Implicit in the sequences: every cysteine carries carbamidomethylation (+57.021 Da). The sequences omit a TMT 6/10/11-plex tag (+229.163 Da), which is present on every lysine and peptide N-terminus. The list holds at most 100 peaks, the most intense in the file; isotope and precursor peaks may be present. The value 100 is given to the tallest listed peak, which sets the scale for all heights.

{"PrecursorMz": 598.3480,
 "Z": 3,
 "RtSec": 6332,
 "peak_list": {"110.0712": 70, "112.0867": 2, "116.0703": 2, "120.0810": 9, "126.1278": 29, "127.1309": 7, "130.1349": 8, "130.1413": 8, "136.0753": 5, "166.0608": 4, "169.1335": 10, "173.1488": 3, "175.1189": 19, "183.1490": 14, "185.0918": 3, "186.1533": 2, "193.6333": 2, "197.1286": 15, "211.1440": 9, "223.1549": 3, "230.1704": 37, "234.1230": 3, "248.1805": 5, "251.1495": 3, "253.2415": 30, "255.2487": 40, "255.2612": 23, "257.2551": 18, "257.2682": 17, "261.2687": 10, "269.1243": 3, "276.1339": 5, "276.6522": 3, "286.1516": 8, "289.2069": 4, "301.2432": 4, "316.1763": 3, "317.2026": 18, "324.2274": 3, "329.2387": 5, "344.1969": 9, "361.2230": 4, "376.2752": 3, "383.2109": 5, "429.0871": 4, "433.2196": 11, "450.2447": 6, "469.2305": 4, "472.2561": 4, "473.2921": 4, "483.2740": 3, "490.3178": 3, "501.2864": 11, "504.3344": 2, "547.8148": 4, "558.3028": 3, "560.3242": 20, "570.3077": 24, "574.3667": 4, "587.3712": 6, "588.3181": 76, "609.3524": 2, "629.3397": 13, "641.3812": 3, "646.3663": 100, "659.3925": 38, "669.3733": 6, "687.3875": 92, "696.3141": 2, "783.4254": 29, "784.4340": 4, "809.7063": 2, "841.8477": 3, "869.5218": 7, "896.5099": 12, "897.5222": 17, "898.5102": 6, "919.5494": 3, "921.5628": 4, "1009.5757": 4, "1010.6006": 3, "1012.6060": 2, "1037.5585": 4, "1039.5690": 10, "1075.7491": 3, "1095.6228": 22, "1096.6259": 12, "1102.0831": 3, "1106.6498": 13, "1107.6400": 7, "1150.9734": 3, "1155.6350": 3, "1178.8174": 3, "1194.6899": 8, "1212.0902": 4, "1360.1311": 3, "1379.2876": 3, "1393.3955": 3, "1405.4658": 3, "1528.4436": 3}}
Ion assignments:
Imm-H	110.0712
Imm-R-NH3	112.0867
Imm-F	120.0810
tag reporter	126.1278
tag reporter	127.1309
tag reporter	130.1349
tag reporter	130.1413
VP-CO internal	169.1335
y1	175.1189
PI-CO internal	183.1490
PS internal	185.0918
VP internal	197.1286
PI internal	211.1440
LH-CO internal	223.1549
cleaved tag	230.1704
LH internal	251.1495
FQ internal	276.1339
y2-NH3	286.1516
a1	289.2069
b1	317.2026
PIL internal	324.2274
PVF internal	344.1969
y3-NH3	433.2196
y3	450.2447
PVFQ internal	472.2561
a3	473.2921
b3-H2O	483.2740
b3	501.2864
a4	560.3242
b4-H2O	570.3077
b4	588.3181
y5-NH3	629.3397
y5	646.3663
a5	659.3925
b5-H2O	669.3733
b5	687.3875
y6	783.4254
y6 M+1	784.4340
y7	896.5099
b7	897.5222
b8	1010.6006
y9	1106.6498
Best candidate: SPSSVPILHPVFQR 99%
PTMs: only the fixed ones | Precursor error: +1.3 ppm | Matched intensity: 68% | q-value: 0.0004 | Measured neutral mass: 1792.022 Da | Stretches of unproven order: P2-S3, P6-I7, P10-V11, F12-Q13

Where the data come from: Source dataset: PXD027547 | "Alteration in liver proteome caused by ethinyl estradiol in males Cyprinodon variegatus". The sample material stems from Cyprinodon variegatus. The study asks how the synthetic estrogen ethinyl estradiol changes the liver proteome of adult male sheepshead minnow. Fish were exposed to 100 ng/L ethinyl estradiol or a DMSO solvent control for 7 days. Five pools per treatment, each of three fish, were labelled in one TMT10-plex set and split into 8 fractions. Sample conditions: run type: fraction series; material: liver; sex: male; TMT mix: 5 ethinyl estradiol 100 ng/L pools and 5 solvent control (DMSO) pools; time: 7 days exposure. The peptides come from proteins digested with trypsin. Mass spectrometer: LTQ Orbitrap Elite.